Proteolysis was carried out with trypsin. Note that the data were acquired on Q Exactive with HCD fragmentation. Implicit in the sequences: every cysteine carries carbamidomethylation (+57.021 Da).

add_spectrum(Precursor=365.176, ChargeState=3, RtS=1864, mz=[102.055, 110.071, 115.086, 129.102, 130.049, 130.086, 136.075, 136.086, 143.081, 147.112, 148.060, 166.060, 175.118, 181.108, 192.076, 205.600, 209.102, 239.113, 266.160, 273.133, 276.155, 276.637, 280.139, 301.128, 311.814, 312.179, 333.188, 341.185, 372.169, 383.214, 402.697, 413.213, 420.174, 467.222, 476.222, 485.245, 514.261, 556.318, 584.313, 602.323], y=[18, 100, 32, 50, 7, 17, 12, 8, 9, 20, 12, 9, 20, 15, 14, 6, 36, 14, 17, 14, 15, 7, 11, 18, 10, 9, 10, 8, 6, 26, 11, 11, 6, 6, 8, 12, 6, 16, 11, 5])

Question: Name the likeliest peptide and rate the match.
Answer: {"AAHYHTHKE": "99%"}

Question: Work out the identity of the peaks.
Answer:
  102.055 immonium E
  110.071 immonium H
  115.086 a2
  130.049 y1-H2O
  136.075 immonium Y
  143.081 b2
  148.060 y1
  276.155 y2
  280.139 b3
  413.213 y3
  467.222 y7-H2O(2+)
  476.222 y7(2+)
  514.261 y4

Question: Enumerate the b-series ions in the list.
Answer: b2 and b3.

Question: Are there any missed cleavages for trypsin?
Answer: 1, located after K8.

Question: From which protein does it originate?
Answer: Protein S100-A12 (S100A12, P80511, Homo sapiens), residues 84 to 92.

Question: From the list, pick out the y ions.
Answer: y1, y2, y3, y4 and y7.